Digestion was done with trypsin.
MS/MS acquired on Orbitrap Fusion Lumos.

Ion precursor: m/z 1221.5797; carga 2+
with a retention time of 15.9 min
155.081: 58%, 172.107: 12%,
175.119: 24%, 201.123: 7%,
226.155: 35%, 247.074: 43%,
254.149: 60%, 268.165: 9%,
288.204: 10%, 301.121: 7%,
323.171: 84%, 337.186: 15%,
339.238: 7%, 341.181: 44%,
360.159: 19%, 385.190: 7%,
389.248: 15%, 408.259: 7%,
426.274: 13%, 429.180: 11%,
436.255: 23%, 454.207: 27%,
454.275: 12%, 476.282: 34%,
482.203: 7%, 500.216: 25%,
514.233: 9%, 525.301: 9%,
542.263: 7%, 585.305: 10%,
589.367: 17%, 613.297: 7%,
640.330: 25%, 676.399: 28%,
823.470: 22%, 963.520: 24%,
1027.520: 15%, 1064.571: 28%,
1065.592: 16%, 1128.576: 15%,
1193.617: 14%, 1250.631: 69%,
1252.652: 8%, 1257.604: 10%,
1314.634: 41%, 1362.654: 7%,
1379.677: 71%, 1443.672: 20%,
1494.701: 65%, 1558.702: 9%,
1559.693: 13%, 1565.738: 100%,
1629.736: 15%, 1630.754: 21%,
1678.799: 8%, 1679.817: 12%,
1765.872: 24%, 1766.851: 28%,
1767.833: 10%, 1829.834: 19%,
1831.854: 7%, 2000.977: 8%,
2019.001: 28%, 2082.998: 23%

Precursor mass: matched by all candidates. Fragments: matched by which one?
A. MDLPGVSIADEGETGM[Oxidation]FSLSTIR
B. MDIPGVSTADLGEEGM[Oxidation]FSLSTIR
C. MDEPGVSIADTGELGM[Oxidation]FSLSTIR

Answer: A
b and y ions matched to peaks: 20 for A, 14 for B and 9 for C.

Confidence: 99%
Annotation:
175.12,y1
288.20,y2
389.25,y3
476.28,y4
589.37,y5
676.40,y6
823.47,y7
1027.52,y9
1128.58,y10
1257.60,y11
1314.63,y12
1443.67,y13
1558.70,y14
1629.74,y15
1829.83,y17
2083.00,y20
247.07,b2
360.16,b3
514.23,b5
613.30,b6
963.52,y9-64
1064.57,y10-64
1193.62,y11-64
1250.63,y12-64
1379.68,y13-64
1494.70,y14-64
1565.74,y15-64
2019.00,y20-64
585.31,a6
254.15,internal PGV
268.17,internal LPG
341.18,internal PGVS
525.30,internal PGVSIA
1559.69,y14 13C